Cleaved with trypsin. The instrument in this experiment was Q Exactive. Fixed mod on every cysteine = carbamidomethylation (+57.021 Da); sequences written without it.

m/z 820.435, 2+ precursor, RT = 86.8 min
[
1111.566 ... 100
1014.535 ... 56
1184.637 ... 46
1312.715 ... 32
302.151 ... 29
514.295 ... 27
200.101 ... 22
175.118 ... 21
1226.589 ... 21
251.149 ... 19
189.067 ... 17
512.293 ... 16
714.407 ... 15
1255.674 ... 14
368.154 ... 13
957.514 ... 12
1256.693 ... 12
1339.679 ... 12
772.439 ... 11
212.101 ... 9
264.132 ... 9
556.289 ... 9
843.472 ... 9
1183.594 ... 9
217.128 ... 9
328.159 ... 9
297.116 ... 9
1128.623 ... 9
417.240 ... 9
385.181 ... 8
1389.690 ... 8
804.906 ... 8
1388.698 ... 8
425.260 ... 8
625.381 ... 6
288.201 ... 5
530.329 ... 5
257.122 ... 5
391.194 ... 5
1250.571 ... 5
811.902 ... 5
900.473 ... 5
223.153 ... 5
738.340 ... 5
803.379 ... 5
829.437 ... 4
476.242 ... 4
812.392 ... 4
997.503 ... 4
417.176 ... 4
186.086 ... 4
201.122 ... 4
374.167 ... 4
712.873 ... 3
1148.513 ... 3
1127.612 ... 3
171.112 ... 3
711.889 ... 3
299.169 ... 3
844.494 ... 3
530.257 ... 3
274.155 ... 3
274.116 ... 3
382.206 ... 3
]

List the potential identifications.
GAAQGAGLGNAFLSHIR
How sure: almost certain

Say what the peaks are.
m/z 175.12: y1
m/z 288.20: y2
m/z 425.26: y3
m/z 512.29: y4
m/z 625.38: y5
m/z 772.44: y6
m/z 843.47: y7
m/z 957.51: y8
m/z 1014.54: y9
m/z 1127.61: y10
m/z 1184.64: y11
m/z 1255.67: y12
m/z 1312.72: y13
m/z 200.10: b3
m/z 328.16: b4
m/z 385.18: b5
m/z 711.89: y14-18^2+
m/z 368.15: b5-17
m/z 997.50: b12-18
m/z 1111.57: b13-17
m/z 811.90: p-17^2+
m/z 171.11: int GL
m/z 186.09: int QG
m/z 201.12: int LS
m/z 223.15: int HI-28
m/z 251.15: int HI
m/z 257.12: int AQG
m/z 299.17: int GAGL

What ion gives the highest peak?
Identity of m/z 1111.566: b13-17 - the first 13 residues (GAAQGAGLGNAFL), charge 1+ after loss of ammonia.

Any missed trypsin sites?
None were missed.

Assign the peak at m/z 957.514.
It is y8 at m/z 957.514: the last 8 residues (NAFLSHIR), charge 1+.